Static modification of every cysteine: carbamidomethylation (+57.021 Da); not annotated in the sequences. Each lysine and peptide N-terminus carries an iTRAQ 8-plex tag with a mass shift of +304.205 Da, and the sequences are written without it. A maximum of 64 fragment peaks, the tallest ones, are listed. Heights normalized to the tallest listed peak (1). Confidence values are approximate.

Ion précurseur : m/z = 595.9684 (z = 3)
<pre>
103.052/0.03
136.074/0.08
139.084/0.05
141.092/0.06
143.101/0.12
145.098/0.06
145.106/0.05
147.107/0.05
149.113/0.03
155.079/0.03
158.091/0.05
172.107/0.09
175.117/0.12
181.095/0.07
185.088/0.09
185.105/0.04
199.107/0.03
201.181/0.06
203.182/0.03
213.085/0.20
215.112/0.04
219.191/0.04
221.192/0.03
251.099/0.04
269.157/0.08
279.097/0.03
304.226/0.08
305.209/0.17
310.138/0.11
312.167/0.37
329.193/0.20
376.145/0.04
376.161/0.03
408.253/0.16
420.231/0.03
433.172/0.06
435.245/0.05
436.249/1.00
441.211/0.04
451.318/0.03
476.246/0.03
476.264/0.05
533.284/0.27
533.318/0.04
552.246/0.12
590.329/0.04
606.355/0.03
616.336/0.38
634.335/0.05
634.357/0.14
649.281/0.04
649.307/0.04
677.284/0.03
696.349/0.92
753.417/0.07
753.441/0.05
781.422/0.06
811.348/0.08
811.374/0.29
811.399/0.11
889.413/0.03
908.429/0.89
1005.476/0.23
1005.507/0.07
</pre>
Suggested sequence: MPTFPPDYGFPGR
P(correct): 99%
Modifications: only the fixed ones | Calculated monoisotopic mass: 1784.8863 Da | Error: -1.6 ppm | Intensity explained: 70% | Bonds covered: 10 of 12 | Organism: Felis catus | Order not fixed by the main ion series: P2-T3, P11-G12
Fragment ions:
<pre>
103.052/0.03 <?>
136.074/0.08 <Y immonium>
139.084/0.05 <?>
141.092/0.06 <?>
143.101/0.12 <?>
145.098/0.06 <?>
145.106/0.05 <?>
147.107/0.05 <?>
149.113/0.03 <?>
155.079/0.03 <?>
158.091/0.05 <y(1)-NH3>
172.107/0.09 <?>
175.117/0.12 <y(1)>
181.095/0.07 <PT-H2O internal>
185.088/0.09 <?>
185.105/0.04 <?>
199.107/0.03 <PT internal>
201.181/0.06 <?>
203.182/0.03 <?>
213.085/0.20 <?>
215.112/0.04 <y(2)-NH3>
219.191/0.04 <?>
221.192/0.03 <?>
251.099/0.04 <?>
269.157/0.08 <?>
279.097/0.03 <DY internal>
304.226/0.08 <?>
305.209/0.17 <?>
310.138/0.11 <PPD internal>
312.167/0.37 <y(3)-NH3>
329.193/0.20 <y(3)>
376.145/0.04 <?>
376.161/0.03 <?>
408.253/0.16 <a(1)>
420.231/0.03 <?>
433.172/0.06 <PDYG internal>
435.245/0.05 <?>
436.249/1.00 <b(1)>
441.211/0.04 <?>
451.318/0.03 <?>
476.246/0.03 <?>
476.264/0.05 <y(4)>
533.284/0.27 <y(5)>
533.318/0.04 <?>
552.246/0.12 <?>
590.329/0.04 <?>
606.355/0.03 <a(3)>
616.336/0.38 <b(3)-H2O>
634.335/0.05 <?>
634.357/0.14 <b(3)>
649.281/0.04 <?>
649.307/0.04 <?>
677.284/0.03 <?>
696.349/0.92 <y(6)>
753.417/0.07 <?>
753.441/0.05 <?>
781.422/0.06 <b(4)>
811.348/0.08 <?>
811.374/0.29 <y(7)>
811.399/0.11 <?>
889.413/0.03 <?>
908.429/0.89 <y(8)>
1005.476/0.23 <y(9)>
1005.507/0.07 <?>
</pre>

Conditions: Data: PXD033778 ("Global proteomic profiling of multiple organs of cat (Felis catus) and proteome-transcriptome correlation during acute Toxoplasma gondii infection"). The origin of the sample is Felis catus. Sample conditions: time: 7 days post-infection. Proteins were proteolysed with trypsin. The spectra were recorded on TripleTOF 5600.